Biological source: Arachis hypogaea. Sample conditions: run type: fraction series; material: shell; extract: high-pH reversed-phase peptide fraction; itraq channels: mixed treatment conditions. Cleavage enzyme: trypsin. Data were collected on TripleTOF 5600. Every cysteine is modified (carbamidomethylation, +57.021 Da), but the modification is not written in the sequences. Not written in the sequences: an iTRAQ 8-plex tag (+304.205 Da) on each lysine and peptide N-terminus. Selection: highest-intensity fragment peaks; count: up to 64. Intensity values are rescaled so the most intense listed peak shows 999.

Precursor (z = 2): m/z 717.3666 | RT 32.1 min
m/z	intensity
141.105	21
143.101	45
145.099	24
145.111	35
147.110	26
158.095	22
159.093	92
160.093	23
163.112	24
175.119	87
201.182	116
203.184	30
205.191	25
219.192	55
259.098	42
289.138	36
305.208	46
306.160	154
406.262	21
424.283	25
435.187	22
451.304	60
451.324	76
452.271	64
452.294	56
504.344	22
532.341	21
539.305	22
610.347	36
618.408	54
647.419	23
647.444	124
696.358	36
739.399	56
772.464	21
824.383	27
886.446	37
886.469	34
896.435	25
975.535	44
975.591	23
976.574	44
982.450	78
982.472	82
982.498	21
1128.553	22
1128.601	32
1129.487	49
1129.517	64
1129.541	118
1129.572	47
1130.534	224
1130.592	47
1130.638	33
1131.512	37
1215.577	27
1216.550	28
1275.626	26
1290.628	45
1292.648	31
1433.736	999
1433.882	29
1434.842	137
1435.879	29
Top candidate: FSAEFIEMR
Estimated confidence: near certain
Runners-up: none in contention
Intensity explained: 39% | Protein match: PX domain-containing protein (Ahy_A02g005642, A0A445E7D1) | Residues: 126-134 | Organism: Arachis hypogaea | Stretches of unproven order: I6-E7
Fragment assignments:
141.105	21	unassigned
143.101	45	unassigned
145.099	24	unassigned
145.111	35	unassigned
147.110	26	unassigned
158.095	22	y1-NH3
159.093	92	unassigned
160.093	23	unassigned
163.112	24	unassigned
175.119	87	y1
201.182	116	unassigned
203.184	30	unassigned
205.191	25	unassigned
219.192	55	unassigned
259.098	42	unassigned
289.138	36	y2-NH3
305.208	46	unassigned
306.160	154	y2
406.262	21	unassigned
424.283	25	a1
435.187	22	unassigned
451.304	60	unassigned
451.324	76	unassigned
452.271	64	unassigned
452.294	56	unassigned
504.344	22	unassigned
532.341	21	unassigned
539.305	22	b2
610.347	36	b3
618.408	54	unassigned
647.419	23	unassigned
647.444	124	unassigned
696.358	36	unassigned
739.399	56	b4
772.464	21	unassigned
824.383	27	y6
886.446	37	unassigned
886.469	34	b5
896.435	25	unassigned
975.535	44	unassigned
975.591	23	unassigned
976.574	44	unassigned
982.450	78	unassigned
982.472	82	y8
982.498	21	unassigned
1128.553	22	unassigned
1128.601	32	b7
1129.487	49	unassigned
1129.517	64	unassigned
1129.541	118	unassigned
1129.572	47	unassigned
1130.534	224	unassigned
1130.592	47	unassigned
1130.638	33	unassigned
1131.512	37	unassigned
1215.577	27	unassigned
1216.550	28	unassigned
1275.626	26	unassigned
1290.628	45	unassigned
1292.648	31	unassigned
1433.736	999	parent
1433.882	29	unassigned
1434.842	137	unassigned
1435.879	29	unassigned